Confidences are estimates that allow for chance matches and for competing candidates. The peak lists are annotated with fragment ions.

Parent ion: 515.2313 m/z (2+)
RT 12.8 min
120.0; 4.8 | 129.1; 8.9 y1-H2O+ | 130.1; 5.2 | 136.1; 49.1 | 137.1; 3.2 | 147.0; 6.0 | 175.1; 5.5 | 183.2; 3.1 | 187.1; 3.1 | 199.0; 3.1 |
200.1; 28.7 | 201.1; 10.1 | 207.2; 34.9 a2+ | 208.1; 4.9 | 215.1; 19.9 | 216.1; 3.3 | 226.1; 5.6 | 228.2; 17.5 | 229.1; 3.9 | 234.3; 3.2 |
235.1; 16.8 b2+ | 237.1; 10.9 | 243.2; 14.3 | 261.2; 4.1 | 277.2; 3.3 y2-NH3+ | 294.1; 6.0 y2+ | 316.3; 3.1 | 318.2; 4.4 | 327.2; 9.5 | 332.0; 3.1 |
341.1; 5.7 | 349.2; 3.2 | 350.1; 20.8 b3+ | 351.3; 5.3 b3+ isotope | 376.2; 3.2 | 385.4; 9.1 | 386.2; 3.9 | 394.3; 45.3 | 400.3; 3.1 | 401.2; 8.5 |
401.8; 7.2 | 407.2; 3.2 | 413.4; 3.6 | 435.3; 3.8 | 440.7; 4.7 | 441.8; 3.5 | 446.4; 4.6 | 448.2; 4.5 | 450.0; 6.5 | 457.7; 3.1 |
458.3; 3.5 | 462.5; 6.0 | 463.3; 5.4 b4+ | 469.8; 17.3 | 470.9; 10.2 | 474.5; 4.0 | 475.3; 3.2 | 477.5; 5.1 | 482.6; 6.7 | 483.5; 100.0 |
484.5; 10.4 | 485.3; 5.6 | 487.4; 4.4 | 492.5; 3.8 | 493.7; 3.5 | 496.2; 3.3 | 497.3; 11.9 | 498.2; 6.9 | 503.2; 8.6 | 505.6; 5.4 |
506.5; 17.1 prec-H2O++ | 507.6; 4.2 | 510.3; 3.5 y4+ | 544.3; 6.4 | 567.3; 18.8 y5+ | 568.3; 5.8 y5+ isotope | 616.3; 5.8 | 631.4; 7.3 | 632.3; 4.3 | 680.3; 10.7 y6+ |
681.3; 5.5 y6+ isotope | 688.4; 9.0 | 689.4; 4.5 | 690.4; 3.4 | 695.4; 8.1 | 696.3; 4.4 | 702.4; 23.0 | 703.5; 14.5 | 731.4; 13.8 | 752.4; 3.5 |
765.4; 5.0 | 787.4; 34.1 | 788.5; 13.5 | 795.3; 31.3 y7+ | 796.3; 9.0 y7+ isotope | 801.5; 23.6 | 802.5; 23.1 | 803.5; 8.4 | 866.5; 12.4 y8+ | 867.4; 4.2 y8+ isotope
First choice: YADLGSEM(ox)K
Certainty: 0.99
Chemical formula: C43H68N10O17S
Theoretical neutral mass: 1028.4485 Da
Matched intensity: 22%
Cleavages seen: 6 of 8
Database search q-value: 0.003
Source protein: 3-methyl-2-oxobutanoate hydroxymethyltransferase (panB, B8I2Z4)
Position in protein: 241-249
Observed mass: 1028.448 Da
Residues whose order the peaks leave open: S6-E7, M8-K9

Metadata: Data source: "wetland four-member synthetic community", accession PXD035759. Sample conditions: organism: Ruminiclostridium cellulolyticum + Desulfovibrio vulgaris + Methanospirillum hungatei + Methanosaeta concilii; strain: H10 + Hildenborough + JF-1 + GP6; material: cells (quad-culture cell pellet); medium: modified VM medium with 10 g/L cellulose. The enzyme used for digestion was trypsin. For these measurements the instrument was LTQ Orbitrap Elite and fragmentation was done by HCD. Fragment m/z values are accurate only to about 0.5.